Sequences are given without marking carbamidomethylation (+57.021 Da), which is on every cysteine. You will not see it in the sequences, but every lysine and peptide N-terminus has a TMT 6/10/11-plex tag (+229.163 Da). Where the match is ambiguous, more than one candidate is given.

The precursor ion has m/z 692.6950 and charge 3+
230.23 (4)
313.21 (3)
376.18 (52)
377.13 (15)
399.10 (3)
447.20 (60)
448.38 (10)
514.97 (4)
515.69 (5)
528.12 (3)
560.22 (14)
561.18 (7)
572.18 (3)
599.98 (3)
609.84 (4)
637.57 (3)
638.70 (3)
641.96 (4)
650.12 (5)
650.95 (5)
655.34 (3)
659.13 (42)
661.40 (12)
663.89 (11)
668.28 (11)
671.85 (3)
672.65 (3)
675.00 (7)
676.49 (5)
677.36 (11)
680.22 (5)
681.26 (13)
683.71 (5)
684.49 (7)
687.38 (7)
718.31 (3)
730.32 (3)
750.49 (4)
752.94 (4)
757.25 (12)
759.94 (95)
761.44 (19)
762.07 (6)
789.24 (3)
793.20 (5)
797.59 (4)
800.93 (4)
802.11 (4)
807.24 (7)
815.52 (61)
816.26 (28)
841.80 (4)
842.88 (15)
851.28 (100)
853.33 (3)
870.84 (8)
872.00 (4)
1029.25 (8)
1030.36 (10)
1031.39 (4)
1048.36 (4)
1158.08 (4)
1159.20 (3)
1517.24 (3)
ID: VGDAGM[+15.9949]PGVEENDLAK
Match probability: 95%
Alternative assignments: none
Mods: oxidation on M6 | Elemental formula: C82[13C]8H148N20[15N]2O31S | Monoisotopic mass: 2075.0611 Da | Error: +1.0 ppm | Cleavages seen: 6 of 15 | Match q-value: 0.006 | Neutral mass: 2075.063 Da
Identified fragments: b15++ at 851.28, b14++ at 815.52, y2+ at 447.20, y1+ at 376.18, y1+ isotope at 377.13, y3+ at 560.22, y7-NH3+ at 1030.36, y2+ isotope at 448.38, b9+ at 1029.25, y3+ isotope at 561.18, y12++ at 752.94, b15-H2O++ at 841.80, y7-NH3+ isotope at 1031.39, b4+ at 572.18, y5+ at 789.24

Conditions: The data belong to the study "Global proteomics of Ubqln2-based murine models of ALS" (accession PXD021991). Species in the dataset: Homo sapiens and Mus musculus. Conditions of this sample: material: hippocampus; tmt channels: Ubqln2 knockout and wild type littermates mixed; method: TMT10-plex SPS-MS3, Orbitrap Fusion; fraction: 9. Digest: trypsin. Fragmentation | CID. Fragment m/z values are accurate only to about 0.5.